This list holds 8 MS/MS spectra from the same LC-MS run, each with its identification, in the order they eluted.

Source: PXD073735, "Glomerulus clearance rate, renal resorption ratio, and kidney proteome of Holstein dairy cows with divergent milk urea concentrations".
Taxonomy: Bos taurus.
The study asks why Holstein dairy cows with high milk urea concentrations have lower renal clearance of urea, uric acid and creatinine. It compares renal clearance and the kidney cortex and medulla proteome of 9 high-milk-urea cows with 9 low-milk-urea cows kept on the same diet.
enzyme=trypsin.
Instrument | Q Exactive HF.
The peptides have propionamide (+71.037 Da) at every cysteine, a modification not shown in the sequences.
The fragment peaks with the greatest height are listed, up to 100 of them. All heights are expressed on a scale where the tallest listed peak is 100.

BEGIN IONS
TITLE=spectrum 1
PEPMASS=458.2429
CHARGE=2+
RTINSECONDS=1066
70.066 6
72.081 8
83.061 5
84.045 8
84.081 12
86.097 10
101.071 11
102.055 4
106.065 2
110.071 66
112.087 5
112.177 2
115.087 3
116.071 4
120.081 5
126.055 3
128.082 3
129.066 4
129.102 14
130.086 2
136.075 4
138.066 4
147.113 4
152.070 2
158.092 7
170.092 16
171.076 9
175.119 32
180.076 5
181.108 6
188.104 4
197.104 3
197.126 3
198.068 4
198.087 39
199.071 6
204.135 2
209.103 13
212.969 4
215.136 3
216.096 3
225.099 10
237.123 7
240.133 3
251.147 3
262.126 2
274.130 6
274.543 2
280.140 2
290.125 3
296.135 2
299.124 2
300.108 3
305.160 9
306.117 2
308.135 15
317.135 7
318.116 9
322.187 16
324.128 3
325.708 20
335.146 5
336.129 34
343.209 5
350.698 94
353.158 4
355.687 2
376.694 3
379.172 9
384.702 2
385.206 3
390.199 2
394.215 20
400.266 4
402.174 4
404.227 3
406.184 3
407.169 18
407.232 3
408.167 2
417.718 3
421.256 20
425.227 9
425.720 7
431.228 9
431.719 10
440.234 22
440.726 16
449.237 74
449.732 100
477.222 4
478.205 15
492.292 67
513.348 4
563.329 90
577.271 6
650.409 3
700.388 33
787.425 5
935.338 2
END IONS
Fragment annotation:
175.119,y1 +R
322.187,y2 +F
421.256,y3 +V
492.292,y4 +A
563.329,y5 +A
700.388,y6 +H
350.698,y6^2+
787.425,y7 +S
394.215,y7^2+
216.096,b2 +QS
353.158,b3 +H
158.092,y1-NH3
305.160,y2-NH3
404.227,y3-NH3
385.206,y7-H2O^2+
198.087,b2-H2O
199.071,b2-NH3
335.146,b3-H2O
336.129,b3-NH3
406.184,b4-H2O
407.169,b4-NH3
477.222,b5-H2O
478.205,b5-NH3
577.271,b6-NH3
101.071,a1
188.104,a2
449.237,prec-H2O^2+
449.732,prec-NH3^2+
181.108,int(HA-CO)
197.104,int(SH-CO)
209.103,int(HA)
225.099,int(SH)
280.140,int(HAA)
296.135,int(SHA)
72.081,imm(V)
84.045,imm(Q-NH3)
110.071,imm(H)
112.087,imm(R-NH3)
120.081,imm(F)
Call: QSHAAVFR [0.99]
PTMs: none
Chemical formula: C40H62N14O11
Precursor mass error: -1.1 ppm
Share of listed intensity explained: 71%
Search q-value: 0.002
From protein: Succinate dehydrogenase [ubiquinone] flavoprotein subunit, mitochondrial (SDHA, P31039)

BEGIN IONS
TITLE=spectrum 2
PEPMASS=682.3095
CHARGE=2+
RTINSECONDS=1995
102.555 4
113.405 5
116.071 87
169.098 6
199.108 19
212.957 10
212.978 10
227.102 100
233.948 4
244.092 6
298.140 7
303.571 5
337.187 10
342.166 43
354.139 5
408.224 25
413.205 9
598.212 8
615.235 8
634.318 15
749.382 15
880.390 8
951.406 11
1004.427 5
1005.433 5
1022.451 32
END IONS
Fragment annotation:
116.071,y1 +P
342.166,y3 +PE
413.205,y4 +A
749.382,y8
615.235,b7
880.390,b10 +PPA
951.406,b11 +A
1022.451,b12 +A
227.102,y2-H2O
634.318,y7-H2O
354.139,b5-H2O
598.212,b7-NH3
1005.433,b12-NH3
169.098,int(PA)
244.092,int(EN)
298.140,int(APE)
337.187,int(PPAA)
408.224,int(PPAAA)
Call: GAGGENEPPAAAPEP [0.90]
PTMs: none
Chemical formula: C57H86N16O23
Precursor mass error: -0.5 ppm
Share of listed intensity explained: 87%
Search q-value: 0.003
From protein: Na(+)/H(+) exchange regulatory cofactor NHE-RF1 (NHERF1, Q3SZK8)

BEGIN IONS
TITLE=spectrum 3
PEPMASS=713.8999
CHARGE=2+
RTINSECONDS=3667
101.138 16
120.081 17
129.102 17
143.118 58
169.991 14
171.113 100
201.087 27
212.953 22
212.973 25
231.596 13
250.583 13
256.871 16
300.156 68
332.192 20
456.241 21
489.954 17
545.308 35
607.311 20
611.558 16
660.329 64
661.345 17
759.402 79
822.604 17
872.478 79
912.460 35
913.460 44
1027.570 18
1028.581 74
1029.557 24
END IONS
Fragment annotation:
332.192,y3 +GQK
545.308,y5 +NV
660.329,y6 +N[+0.9840]
759.402,y7 +V
872.478,y8 +L
1028.581,y10 +GV
171.113,b2 +GL
300.156,b3 +E
456.241,b5 +VG
129.102,y1-H2O
143.118,a2
Call: GLEVGVLVN[+0.9840]NVGQK [0.85]; or GLEVGVLVNN[+0.9840]VGQK [0.10]
PTMs: deamidation on N9
Chemical formula: C62H107N17O21
Precursor mass error: +1.8 ppm
Share of listed intensity explained: 62%
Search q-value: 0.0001

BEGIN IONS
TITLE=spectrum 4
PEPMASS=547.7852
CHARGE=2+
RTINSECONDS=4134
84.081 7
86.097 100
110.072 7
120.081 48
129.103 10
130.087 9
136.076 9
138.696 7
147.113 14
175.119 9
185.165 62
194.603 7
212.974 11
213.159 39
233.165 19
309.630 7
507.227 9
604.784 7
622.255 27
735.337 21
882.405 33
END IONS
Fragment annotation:
175.119,y1 +R
507.227,y3 +NW[+31.9898]
622.255,y4 +D
735.337,y5 +I
882.405,y6 +F
213.159,b2 +VL
185.165,a2
86.097,imm(L/I)
120.081,imm(F)
Call: VLFIDNW[+31.9898]R [0.85]
PTMs: dioxidation on W7
Chemical formula: C51H75N13O14
Precursor mass error: +0.2 ppm
Share of listed intensity explained: 75%
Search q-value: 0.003
From protein: Trimethyllysine dioxygenase, mitochondrial (TMLHE, Q0VC74)

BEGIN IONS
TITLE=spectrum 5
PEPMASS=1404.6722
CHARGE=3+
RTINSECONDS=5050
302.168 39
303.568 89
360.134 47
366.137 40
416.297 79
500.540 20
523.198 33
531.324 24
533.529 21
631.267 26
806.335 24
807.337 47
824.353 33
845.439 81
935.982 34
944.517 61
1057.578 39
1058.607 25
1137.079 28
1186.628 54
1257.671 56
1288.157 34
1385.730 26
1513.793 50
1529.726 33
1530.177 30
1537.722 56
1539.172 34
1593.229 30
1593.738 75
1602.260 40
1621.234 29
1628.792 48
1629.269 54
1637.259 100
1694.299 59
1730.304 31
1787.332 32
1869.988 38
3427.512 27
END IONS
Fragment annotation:
416.297,y3 +KLR
531.324,y4 +D
845.439,y7 +NEA
944.517,y8 +V
1057.578,y9 +L
1186.628,y10 +E
1257.671,y11 +A
1385.730,y12 +Q
1513.793,y13 +Q
1137.079,y19^2+
1537.722,y26^2+
1637.259,y28^2+ +AQ
302.168,b3 +STI
824.353,b7
1593.229,y27-NH3^2+
806.335,b7-H2O
807.337,b7-NH3
1593.738,y27-NH3^2+ iso1
Call: STIYCNAIAQGGQEEWDFAWNQLQQAELVNEADKLR with an M+2 precursor [0.85]
PTMs: only the fixed ones
Chemical formula: C184H277N51O61S
Share of listed intensity explained: 52%
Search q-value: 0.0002
From protein: Aminopeptidase N (ANPEP, P79098)

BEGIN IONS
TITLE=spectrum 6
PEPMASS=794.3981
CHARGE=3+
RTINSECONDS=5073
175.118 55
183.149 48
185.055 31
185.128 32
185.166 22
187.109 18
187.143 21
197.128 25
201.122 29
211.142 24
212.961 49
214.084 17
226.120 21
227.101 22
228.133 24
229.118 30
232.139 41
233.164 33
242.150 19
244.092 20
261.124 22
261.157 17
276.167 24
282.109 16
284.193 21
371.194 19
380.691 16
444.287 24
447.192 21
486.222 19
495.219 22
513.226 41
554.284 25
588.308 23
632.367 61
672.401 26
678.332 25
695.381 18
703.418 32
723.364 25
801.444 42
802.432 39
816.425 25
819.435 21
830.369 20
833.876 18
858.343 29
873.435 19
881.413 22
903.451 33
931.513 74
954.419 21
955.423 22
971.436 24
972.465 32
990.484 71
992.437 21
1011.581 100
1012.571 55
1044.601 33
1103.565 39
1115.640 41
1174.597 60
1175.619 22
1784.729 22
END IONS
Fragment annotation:
175.118,y1 +R
632.367,y6
703.418,y7 +A
931.513,y9 +DL
1044.601,y10 +L
1115.640,y11 +A
858.343,b8
971.436,b9 +I
802.432,y15-H2O^2+
954.419,b9-NH3
955.423,b9-NH3 iso1
Call: QESGNNEVIFM[+15.9949]ALDLASLASVR with an M+1 precursor [0.90]
PTMs: oxidation on M11
Chemical formula: C101H166N28O36S
Share of listed intensity explained: 22%
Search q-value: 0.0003
From protein: Dehydrogenase/reductase SDR family member 13 (DHRS13, Q17QU7)

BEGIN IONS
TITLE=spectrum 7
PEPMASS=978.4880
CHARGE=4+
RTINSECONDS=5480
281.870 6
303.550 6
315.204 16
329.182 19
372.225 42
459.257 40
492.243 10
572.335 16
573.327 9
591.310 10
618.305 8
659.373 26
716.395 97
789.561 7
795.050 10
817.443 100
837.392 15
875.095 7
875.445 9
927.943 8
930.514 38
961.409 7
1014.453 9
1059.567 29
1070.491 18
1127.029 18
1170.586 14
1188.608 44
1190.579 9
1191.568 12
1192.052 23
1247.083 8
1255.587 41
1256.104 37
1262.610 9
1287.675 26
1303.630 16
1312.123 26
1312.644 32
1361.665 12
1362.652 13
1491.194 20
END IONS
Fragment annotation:
315.204,y3 +PAK
372.225,y4 +G
459.257,y5 +S
572.335,y6 +L
659.373,y7 +S
716.395,y8 +G
817.443,y9 +T
930.514,y10 +I
1059.567,y11 +E
1188.608,y12 +E
1287.675,y13 +V
875.445,y25^3+
329.182,b3 +TNI
492.243,b4 +Y
591.310,b5 +V
927.943,b16^2+
1070.491,b19^2+ +GDL
1127.029,b20^2+ +L
1191.568,b21^2+ +E
1255.587,b22^2+ +Q
837.392,b22^3+
1312.123,b23^2+ +L
875.095,b23^3+
1361.665,b24^2+ +V
1170.586,y12-H2O
1247.083,b22-NH3^2+
1303.630,b23-NH3^2+
Call: TNIYVDEEGHQKDPDIGDLLEQLVEEITGSLSGPAK with an M+1 precursor [0.99]
PTMs: none
Chemical formula: C169H269N43O63
Share of listed intensity explained: 78%
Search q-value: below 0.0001

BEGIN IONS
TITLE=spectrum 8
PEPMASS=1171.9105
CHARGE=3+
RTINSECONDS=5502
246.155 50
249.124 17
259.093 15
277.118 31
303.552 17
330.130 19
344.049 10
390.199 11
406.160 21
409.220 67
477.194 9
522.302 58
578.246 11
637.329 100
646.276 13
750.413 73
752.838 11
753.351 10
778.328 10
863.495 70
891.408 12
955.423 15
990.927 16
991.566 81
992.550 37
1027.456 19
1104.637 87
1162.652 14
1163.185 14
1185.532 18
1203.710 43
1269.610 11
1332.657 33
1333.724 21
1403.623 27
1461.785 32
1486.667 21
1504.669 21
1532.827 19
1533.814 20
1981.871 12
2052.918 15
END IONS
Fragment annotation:
246.155,y2 +AR
409.220,y3 +Y
522.302,y4 +L
637.329,y5 +D
750.413,y6 +L
863.495,y7 +I
991.566,y8 +Q
1104.637,y9 +L
1203.710,y10 +V
1461.785,y12 +EE
1532.827,y13 +A
277.118,b2 +EF
390.199,b3 +L
1027.456,b8
1185.532,b10 +SA
1403.623,b12 +FA
1504.669,b13 +T
752.838,b13^2+
955.423,b16^2+ +FEE
990.927,b17^2+ +A
1486.667,b13-H2O
249.124,a2
259.093,int(EE)
330.130,int(EEA)
406.160,int(FEE)
477.194,int(FEEA)
Call: EFLWQEGHSAFATFEEAAEEVLQILDLYAR with an M+1 precursor [0.99]
PTMs: none
Chemical formula: C162H234N38O50
Share of listed intensity explained: 79%
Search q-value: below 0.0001
From protein: Bifunctional glutamate/proline--tRNA ligase (EPRS1, A0AAA9TMZ2)